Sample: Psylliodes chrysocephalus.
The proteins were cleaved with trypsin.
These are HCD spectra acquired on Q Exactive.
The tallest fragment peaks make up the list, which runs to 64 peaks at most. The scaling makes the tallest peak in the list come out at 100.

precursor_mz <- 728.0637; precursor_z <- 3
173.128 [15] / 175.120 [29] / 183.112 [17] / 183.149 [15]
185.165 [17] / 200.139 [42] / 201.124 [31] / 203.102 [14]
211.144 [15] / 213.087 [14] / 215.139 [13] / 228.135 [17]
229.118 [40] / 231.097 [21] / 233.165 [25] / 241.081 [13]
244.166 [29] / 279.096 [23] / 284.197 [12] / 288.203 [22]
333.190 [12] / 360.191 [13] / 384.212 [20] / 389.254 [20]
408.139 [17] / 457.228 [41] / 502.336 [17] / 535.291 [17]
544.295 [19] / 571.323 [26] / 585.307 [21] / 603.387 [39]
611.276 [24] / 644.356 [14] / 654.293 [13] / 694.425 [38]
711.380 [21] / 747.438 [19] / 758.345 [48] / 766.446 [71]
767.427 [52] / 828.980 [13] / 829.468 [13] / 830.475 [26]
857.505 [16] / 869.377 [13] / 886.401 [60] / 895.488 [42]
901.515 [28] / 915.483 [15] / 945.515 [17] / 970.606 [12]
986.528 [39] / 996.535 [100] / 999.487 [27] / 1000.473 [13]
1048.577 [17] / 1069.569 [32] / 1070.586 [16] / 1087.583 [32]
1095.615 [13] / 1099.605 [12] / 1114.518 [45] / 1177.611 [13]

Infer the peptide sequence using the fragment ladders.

The precursor ion at m/z 728.0637 carries charge 3+, so its neutral mass is 2181.169 Da.

y series read C-terminus first; origin at water plus a proton (19.018):
y1 175.120: +156.102 = R
y2 288.203: +113.083 = L/I
y3 389.254: +101.051 = T
y4 502.336: +113.082 = L/I
y5 603.387: +101.051 = T
y6 766.446: +163.059 = Y
y7 895.488: +129.042 = E
y8 996.535: +101.047 = T
y9 1095.615: +99.080 = V
Remaining mass between the last y ion and MH+: 1086.56 = a stretch that the mass alone does not identify

b ions in order from the N-terminus, measured from a proton (1.007):
b? 694.425: +693.418 = a stretch that the mass alone does not identify
b? 857.505: +163.080 = Y
b? 986.528: +129.023 = E
b? 1087.583: +101.055 = T

These steps get as far as [gap 693.418]YETVTEYTLTLR, leaving the gaps open. L stands for leucine or isoleucine, which have the same mass.

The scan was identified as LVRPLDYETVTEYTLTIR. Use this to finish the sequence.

LVRPLD accounts for the 693.418 gap (calc. 693.417).
The peptide's calculated mass is 2181.168 Da.

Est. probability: 0.99
Annotated peaks: 175.120 = y1 | 288.203 = y2 | 389.254 = y3 | 502.336 = y4 | 603.387 = y5 | 766.446 = y6 | 895.488 = y7 | 996.535 = y8 | 1095.615 = y9 | 694.425 = b6 | 857.505 = b7 | 986.528 = b8 | 1087.583 = b9 | 544.295 = b9++ | 644.356 = b11++ | 1069.569 = b9-H2O | 535.291 = b9-H2O++ | 585.307 = b10-NH3++ | 185.165 = a2 | 408.139 = internal DYE